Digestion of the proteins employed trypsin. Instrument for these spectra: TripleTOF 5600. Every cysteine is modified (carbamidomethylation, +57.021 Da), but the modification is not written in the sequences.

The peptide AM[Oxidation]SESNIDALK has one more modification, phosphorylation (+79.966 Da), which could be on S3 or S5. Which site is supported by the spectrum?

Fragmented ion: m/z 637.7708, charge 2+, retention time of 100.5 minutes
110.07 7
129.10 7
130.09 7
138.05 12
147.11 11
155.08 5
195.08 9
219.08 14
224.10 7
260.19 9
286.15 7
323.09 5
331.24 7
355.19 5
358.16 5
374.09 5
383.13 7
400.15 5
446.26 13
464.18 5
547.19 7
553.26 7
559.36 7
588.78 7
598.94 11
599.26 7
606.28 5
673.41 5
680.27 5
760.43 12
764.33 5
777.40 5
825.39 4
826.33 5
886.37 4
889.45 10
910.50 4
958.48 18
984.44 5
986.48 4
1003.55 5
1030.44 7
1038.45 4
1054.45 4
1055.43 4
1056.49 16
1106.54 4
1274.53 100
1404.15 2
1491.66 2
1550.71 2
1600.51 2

Checked against y7+ at 760.43 and y8+ at 889.45: S3 fits, no fit for S5. Modified at S3: AM[Oxidation]S[Phospho]ESNIDALK.

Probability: 98%
Annotation: y1+ (147.11); b2-CH4SO+ (155.08); b2+ (219.08); y2+ (260.19); y4+ (446.26); y10-H3PO4++ (553.26); precursor-H3PO4++ (588.78); y7+ (760.43); y8+ (889.45); y9-H3PO4+ (958.48); b10-H3PO4+ (1030.44); y9-H2O+ (1038.45)